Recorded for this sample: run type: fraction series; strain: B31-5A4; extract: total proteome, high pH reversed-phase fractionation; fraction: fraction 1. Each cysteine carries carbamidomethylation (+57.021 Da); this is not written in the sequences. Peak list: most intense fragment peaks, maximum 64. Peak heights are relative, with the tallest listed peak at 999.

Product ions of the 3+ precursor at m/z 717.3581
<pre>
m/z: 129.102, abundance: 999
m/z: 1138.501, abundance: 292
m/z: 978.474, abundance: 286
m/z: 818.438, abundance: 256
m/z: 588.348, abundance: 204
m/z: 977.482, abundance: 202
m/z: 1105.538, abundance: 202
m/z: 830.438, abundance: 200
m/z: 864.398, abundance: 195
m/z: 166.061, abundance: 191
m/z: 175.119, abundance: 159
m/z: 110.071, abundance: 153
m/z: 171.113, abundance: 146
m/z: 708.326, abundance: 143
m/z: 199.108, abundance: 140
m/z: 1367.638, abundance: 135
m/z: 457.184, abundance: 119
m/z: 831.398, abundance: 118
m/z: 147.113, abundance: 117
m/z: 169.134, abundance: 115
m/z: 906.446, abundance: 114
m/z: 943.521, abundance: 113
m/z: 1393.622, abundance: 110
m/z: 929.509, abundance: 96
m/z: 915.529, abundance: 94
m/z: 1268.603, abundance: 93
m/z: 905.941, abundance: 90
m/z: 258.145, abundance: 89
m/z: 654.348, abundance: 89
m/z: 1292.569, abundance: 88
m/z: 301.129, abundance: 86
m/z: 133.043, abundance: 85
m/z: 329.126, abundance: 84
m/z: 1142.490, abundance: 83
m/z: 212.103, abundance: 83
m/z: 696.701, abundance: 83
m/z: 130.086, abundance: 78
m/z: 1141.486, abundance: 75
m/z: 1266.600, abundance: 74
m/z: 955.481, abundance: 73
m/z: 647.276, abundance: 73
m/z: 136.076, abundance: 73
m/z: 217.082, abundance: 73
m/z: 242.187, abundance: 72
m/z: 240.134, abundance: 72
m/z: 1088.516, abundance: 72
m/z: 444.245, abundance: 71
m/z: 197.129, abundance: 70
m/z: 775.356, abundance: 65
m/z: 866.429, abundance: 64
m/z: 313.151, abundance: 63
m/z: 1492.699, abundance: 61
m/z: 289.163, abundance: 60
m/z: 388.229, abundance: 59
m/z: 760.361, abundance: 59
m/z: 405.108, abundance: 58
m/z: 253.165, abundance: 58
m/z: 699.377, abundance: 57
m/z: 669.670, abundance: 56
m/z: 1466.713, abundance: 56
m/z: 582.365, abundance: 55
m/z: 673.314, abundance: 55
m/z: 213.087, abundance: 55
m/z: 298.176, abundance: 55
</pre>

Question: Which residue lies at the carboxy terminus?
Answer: R (arginine).

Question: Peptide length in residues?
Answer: Peptide length = 18 residues.

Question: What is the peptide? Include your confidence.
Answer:
- (+42.01)-TPVSEKVTKCCTESLVNR | 0.99

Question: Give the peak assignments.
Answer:
175.119: y(1) +R
289.163: y(2) +N
388.229: y(3) +V
588.348: y(5) +SL
818.438: y(7) +TE
978.474: y(8) +C
1138.501: y(9) +C
1266.600: y(10) +K
1367.638: y(11) +T
1466.713: y(12) +V
905.941: y(15)(2+) +SEK
955.481: y(16)(2+) +V
669.670: y(17)(3+) +P
699.377: y(6)-H2O
708.326: b(12)-H2O(2+)
444.245: int. VSEK
133.043: imm. C(cam)
906.446: y(15)(2+)+i